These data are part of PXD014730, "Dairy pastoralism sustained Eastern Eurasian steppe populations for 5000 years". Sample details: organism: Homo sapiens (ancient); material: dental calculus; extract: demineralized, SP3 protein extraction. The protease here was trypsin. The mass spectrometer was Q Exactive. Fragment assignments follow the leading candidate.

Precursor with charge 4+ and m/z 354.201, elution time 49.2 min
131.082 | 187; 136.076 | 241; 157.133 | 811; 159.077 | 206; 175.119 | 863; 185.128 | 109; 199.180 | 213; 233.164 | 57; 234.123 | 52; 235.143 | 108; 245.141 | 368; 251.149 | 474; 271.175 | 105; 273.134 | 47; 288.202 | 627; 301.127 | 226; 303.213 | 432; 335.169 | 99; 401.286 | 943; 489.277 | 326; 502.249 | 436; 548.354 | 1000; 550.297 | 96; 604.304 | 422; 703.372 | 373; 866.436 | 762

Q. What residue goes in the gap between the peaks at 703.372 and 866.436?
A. The residue matching the gap of 163.064 is tyrosine (Y), residue mass 163.063.

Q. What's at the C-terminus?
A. Arginine, i.e. R.

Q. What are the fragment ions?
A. 175.119: y(1); 303.213: y(2); 489.277: y(4); 245.141: y(4)++; 604.304: y(5); 703.372: y(6); 866.436: y(7); 502.249: y(8)++; 335.169: y(8)+++; 185.128: b(2); 548.354: b(5); 157.133: a(2); 251.149: int LH; 273.134: int HY-CO; 301.127: int HY; 136.076: Y immonium

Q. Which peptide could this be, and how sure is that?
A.
1. IALLHYVDGEKR: 99%

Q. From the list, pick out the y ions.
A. y1, y2, y4, y5, y6, y7 and y8.

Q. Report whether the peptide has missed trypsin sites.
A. 1, namely after K11.

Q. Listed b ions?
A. b2 and b5.